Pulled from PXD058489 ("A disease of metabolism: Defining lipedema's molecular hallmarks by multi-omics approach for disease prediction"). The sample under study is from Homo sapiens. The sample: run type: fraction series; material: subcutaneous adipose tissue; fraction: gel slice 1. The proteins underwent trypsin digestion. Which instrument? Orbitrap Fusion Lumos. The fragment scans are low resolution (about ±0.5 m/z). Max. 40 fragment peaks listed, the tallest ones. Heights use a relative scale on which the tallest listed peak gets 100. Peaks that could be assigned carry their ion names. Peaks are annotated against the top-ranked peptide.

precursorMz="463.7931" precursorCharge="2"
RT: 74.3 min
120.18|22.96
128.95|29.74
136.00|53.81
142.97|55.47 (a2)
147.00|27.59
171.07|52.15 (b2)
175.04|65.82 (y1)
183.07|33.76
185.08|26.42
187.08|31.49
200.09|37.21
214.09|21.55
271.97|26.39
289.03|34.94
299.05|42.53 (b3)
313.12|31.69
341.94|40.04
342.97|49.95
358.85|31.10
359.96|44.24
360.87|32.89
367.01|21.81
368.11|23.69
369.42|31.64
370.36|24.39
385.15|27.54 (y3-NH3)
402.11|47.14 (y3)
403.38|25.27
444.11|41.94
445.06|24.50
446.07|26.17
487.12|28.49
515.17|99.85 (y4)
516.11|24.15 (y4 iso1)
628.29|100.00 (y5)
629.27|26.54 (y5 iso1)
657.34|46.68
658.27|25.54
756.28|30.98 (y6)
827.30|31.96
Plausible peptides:
- IGQLINLR [98%]
Chemical formula: C41H75N13O11 | Monoisotopic mass: 925.5709 Da | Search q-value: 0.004 | Precursor neutral mass: 925.572 Da | Order taken from the database: I1-G2, N6-L7